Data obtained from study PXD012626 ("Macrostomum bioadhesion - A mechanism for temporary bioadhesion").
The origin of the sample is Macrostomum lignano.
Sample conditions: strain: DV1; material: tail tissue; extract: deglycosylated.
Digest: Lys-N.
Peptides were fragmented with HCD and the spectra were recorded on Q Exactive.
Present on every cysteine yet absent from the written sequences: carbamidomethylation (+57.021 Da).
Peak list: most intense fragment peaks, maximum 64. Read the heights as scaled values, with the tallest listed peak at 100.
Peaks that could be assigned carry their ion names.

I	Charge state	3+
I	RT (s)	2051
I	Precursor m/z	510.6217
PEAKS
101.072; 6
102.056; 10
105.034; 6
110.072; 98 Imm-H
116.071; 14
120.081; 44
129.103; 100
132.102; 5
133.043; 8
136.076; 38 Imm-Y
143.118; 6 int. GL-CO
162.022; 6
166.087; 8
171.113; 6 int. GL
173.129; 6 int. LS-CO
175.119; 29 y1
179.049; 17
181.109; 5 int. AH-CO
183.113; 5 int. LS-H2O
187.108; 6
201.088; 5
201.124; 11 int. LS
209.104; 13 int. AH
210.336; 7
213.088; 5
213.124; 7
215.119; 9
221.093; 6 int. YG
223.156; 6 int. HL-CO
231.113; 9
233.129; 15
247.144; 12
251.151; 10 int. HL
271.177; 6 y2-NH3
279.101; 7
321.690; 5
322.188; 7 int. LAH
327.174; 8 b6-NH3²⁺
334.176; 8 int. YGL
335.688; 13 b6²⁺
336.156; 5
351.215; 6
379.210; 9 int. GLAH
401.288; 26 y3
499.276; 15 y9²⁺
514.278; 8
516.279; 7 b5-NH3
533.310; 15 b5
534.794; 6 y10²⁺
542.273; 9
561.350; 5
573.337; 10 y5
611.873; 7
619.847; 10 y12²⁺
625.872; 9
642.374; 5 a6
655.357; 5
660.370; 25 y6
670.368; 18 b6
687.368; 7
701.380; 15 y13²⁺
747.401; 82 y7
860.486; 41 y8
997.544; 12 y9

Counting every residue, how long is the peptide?
14 amino acid residues.

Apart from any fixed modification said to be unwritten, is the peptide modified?
None.

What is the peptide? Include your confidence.
  KYGLAHLSSGDLLR, probability 99%

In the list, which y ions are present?
y1, y3, y5, y6, y7, y8, y9, y10, y12 and y13.